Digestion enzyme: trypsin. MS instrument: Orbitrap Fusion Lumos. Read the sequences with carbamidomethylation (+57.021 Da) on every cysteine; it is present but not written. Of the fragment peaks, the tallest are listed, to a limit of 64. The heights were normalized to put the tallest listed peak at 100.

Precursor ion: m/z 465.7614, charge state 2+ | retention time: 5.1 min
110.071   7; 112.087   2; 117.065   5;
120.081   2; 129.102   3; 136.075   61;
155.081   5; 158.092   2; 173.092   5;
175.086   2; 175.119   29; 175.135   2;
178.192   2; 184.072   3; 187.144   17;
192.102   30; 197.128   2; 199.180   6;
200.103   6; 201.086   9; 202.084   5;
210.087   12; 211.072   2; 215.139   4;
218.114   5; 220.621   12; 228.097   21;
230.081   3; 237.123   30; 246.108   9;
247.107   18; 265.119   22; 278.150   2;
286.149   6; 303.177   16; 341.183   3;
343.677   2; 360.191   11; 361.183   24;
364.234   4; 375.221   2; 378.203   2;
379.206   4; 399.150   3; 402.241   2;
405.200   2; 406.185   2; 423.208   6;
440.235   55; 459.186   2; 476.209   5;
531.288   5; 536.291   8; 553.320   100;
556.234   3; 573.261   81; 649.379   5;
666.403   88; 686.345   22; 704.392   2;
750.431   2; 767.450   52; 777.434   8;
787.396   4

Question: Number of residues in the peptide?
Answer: 7 residues.

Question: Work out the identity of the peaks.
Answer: 175.119 -> y1 +R | 303.177 -> y2 +Q | 440.235 -> y3 +H | 553.320 -> y4 +L | 666.403 -> y5 +I | 767.450 -> y6 +T | 265.119 -> b2 +YT | 378.203 -> b3 +I | 158.092 -> y1-NH3 | 286.149 -> y2-NH3 | 423.208 -> y3-NH3 | 536.291 -> y4-NH3 | 649.379 -> y5-NH3 | 750.431 -> y6-NH3 | 375.221 -> y6-H2O^2 | 247.107 -> b2-H2O | 360.191 -> b3-H2O | 237.123 -> a2 | 187.144 -> TI-CO internal | 197.128 -> TI-H2O internal | 215.139 -> TI internal | 364.234 -> ILH internal | 379.206 -> LHQ internal | 110.071 -> imm. H | 112.087 -> imm. R-NH3 | 136.075 -> imm. Y

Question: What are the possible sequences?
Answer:
1. YTILHQR	very strong

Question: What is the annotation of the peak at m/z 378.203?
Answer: The peak at m/z 378.203 is assigned to b3, which represents the first 3 residues (YTI), charge 1+.

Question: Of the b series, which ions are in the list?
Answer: b2 and b3.

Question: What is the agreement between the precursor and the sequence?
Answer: A theoretical m/z of 465.7614 puts the error at -0.1 ppm.

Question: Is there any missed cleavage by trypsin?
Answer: Zero missed sites.